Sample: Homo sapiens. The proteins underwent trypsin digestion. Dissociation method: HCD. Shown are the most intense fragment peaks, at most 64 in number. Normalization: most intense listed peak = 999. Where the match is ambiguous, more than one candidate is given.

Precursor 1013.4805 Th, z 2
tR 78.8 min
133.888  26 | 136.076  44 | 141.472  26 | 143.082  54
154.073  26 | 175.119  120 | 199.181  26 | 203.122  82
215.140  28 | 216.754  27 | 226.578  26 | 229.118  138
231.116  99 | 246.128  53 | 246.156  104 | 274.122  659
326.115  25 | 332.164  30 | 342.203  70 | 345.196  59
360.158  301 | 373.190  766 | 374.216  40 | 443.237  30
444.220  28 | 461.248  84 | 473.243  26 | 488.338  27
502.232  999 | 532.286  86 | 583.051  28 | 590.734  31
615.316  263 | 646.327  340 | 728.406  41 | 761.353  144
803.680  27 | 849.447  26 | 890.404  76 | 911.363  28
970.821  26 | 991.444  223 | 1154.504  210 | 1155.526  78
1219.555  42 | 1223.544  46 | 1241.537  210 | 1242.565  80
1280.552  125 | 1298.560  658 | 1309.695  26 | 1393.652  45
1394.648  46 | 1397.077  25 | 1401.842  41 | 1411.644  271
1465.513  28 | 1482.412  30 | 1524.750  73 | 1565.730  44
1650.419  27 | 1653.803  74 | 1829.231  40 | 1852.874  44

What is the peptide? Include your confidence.
[+43.0058]-VMVELLGSYTEDNASQAR
Match confidence: almost certain
Other candidates: none

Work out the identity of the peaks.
[(175.119, "y1"), (246.156, "y2"), (374.216, "y3"), (461.248, "y4"), (532.286, "y5"), (646.327, "y6"), (761.353, "y7"), (890.404, "y8"), (991.444, "y9"), (1154.504, "y10"), (1241.537, "y11"), (1298.560, "y12"), (1411.644, "y13"), (143.082, "b1"), (274.122, "b2"), (373.190, "b3"), (502.232, "b4"), (615.316, "b5"), (728.406, "b6"), (1565.730, "b14"), (443.237, "y4-H2O"), (444.220, "y4-NH3"), (1280.552, "y12-H2O"), (246.128, "a2"), (345.196, "a3"), (203.122, "int MV-CO"), (229.118, "int VE"), (231.116, "int MV"), (342.203, "int VEL"), (360.158, "int MVE"), (473.243, "int MVEL"), (136.076, "immonium Y")]